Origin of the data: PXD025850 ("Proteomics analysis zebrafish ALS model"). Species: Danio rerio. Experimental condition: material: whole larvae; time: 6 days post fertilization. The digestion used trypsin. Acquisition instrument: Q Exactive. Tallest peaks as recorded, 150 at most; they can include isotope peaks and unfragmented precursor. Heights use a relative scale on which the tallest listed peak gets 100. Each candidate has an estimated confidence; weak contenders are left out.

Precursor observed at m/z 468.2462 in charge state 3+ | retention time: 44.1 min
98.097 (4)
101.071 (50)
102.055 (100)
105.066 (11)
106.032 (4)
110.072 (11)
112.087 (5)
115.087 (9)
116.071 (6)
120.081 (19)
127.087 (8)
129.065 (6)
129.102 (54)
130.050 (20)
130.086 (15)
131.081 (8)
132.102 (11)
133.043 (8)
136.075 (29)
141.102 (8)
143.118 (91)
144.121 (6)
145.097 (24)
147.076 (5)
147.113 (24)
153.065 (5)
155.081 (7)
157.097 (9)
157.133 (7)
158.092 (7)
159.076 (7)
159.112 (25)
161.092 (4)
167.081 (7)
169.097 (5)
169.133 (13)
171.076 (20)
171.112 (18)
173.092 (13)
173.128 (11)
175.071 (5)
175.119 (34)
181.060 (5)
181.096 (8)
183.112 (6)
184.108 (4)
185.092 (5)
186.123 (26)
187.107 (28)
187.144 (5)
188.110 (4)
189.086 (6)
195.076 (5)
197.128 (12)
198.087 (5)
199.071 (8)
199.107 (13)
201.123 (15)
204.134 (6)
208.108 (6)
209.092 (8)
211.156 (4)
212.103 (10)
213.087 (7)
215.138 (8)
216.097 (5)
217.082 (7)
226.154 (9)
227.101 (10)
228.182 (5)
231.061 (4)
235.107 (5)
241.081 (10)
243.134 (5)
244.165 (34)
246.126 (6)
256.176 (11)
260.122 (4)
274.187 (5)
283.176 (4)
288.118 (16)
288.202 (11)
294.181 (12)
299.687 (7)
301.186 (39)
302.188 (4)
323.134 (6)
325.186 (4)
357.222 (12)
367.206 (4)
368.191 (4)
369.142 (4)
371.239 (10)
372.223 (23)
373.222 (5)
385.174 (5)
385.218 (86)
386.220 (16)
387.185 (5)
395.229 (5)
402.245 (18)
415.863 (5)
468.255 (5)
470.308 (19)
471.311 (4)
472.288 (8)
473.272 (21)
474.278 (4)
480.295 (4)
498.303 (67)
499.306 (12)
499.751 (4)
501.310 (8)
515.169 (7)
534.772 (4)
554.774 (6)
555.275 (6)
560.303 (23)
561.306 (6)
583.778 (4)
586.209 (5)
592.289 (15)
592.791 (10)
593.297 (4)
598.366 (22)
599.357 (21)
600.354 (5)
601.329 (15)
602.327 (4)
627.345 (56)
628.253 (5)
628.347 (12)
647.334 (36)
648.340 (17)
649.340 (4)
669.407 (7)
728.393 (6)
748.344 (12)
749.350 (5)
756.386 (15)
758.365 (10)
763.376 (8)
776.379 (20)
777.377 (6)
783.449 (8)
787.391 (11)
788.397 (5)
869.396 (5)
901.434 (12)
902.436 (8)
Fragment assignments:
  102.055 Imm-E
  385.218 b3
  498.303 b4
  627.345 b5
  129.102 y1-H2O
  301.186 y3
  647.334 y7
  244.165 y2
  147.113 y1
  372.223 y4
  560.303 y6
  473.272 y5
  776.379 y8
  120.081 b2-NH3^2
  470.308 a4
  648.340 y7+i
  386.220 b3+i
  756.386 b6
  130.086 y1-NH3
  357.222 a3
  499.306 b4+i
  628.347 b5+i
  256.176 b2
  758.365 y8-H2O
  226.154 y2-H2O
  777.377 y8+i
  561.306 y6+i
  728.393 a6
  112.087 Imm-R-NH3
  228.182 a2
  471.311 a4+i
  480.295 b4-H2O
  302.188 y3+i
  283.176 y3-H2O
  184.108 b3-H2O^2
  649.340 y7+2i
  260.122 int STA
  474.278 y5+i
  367.206 b3-H2O
  368.191 b3-NH3
Candidate: RVELEESSTAGPK (firm, 99%)
Modifications: none | Chemical formula: C58H99N17O23 | Calculated mass: 1401.7100 Da | Matched intensity: 42% | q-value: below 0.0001 | Residues the ladder does not order: R1-V2